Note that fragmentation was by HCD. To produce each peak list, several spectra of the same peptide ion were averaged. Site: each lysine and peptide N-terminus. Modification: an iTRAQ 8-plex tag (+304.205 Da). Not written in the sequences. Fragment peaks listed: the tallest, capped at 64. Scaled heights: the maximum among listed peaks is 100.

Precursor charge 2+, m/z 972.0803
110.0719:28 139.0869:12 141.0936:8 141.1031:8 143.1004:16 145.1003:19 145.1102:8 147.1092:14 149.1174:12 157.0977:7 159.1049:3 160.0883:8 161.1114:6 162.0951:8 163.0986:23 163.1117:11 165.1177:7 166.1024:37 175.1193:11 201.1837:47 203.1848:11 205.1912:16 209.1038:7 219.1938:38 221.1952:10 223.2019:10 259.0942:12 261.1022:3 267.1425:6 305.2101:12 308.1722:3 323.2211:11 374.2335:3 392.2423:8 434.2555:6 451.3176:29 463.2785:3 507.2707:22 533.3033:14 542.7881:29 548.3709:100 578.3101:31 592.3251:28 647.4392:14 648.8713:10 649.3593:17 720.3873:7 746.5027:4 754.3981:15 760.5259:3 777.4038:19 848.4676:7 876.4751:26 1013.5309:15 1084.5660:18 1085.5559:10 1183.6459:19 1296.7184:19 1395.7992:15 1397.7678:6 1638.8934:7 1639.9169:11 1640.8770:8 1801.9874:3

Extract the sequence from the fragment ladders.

The precursor ion at m/z 972.0803 carries charge 2+, so its neutral mass is 1942.146 Da.

From the C-terminus, the y series, with water plus one proton (19.018) as its origin:
y1 451.3176: +432.2998 = K(+304.21)
y2 548.3709: +97.0533 = P
y3 647.4392: +99.0683 = V
y4 760.5259: +113.0867 = L/I
Spacing between the final y ion and MH+: 1182.63 = an open gap

Series: b; read from: N-terminus; start: a proton (1.007):
b1 392.2423: +391.2350 = S with the terminal +304.21
b2 463.2785: +71.0362 = A
b3 578.3101: +115.0316 = D
b4 649.3593: +71.0492 = A
b5 720.3873: +71.0280 = A
b6 777.4038: +57.0165 = G
b7 876.4751: +99.0713 = V
b8 1013.5309: +137.0558 = H
b9 1084.5660: +71.0351 = A
b10 1183.6459: +99.0799 = V
b11 1296.7184: +113.0725 = L/I
b12 1395.7992: +99.0808 = V
Between the last b ion and the whole peptide (MH+ - H2O): 529.34 = a gap that may be K(+304.21) + P (this step gives no order)

The sequence assigned to this spectrum is SADAAGVHAVIVPK, and its computed mass is 1942.146 Da. The masses do not tell L from I, so that choice is not read from the ladders.

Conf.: 99%
Interpreted peaks: immonium H at 110.0719 | internal GV at 157.0977 | internal HA at 209.1038 | tag ion at 305.2101 | internal VHA at 308.1722 | b1 at 392.2423 | y1 at 451.3176 | b2 at 463.2785 | b8++ at 507.2707 | b9++ at 542.7881 | y2 at 548.3709 | b3 at 578.3101 | b10++ at 592.3251 | y3 at 647.4392 | b11++ at 648.8713 | b4 at 649.3593 | b5 at 720.3873 | y4 at 760.5259 | b6 at 777.4038 | a7 at 848.4676 | b7 at 876.4751 | b8 at 1013.5309 | b9 at 1084.5660 | b9 13C at 1085.5559 | b10 at 1183.6459 | b11 at 1296.7184 | b12 at 1395.7992